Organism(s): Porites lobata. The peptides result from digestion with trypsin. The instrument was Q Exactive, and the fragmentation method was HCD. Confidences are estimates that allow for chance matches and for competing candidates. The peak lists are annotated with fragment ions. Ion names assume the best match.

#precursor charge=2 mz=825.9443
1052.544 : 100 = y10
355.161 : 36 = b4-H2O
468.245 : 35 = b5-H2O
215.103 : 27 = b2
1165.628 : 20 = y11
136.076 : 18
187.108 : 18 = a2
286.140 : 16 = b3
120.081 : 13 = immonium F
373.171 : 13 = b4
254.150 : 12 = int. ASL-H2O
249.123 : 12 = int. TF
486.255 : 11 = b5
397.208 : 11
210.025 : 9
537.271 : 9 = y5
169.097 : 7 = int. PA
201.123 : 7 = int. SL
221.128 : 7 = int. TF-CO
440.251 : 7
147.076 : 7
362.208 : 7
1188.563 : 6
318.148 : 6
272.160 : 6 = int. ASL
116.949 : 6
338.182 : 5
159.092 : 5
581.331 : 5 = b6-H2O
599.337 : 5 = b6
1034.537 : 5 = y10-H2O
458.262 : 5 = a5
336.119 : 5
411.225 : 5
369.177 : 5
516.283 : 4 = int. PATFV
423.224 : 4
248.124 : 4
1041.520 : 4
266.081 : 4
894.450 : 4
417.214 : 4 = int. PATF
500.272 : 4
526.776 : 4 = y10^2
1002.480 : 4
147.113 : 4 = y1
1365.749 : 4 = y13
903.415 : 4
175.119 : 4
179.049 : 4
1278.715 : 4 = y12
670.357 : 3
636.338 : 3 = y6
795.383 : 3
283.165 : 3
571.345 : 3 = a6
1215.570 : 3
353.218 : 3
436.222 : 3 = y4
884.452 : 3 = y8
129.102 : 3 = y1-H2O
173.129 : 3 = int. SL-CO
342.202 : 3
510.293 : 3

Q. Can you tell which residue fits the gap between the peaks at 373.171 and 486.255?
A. Observed difference: 113.084. Matching residue: leucine or isoleucine (L/I). Residue mass: 113.084.

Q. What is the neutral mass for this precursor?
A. Applying (m/z − 1.00728) × 2 yields 1649.874 Da.

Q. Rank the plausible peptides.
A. DVASLLPATFVTASMK 0.99

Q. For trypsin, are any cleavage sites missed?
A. Zero.

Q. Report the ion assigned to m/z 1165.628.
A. m/z 1165.628: y11, the last 11 residues (LPATFVTASMK), charge 1+.

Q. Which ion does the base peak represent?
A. m/z 1052.544 represents y10, namely the last 10 residues (PATFVTASMK), charge 1+.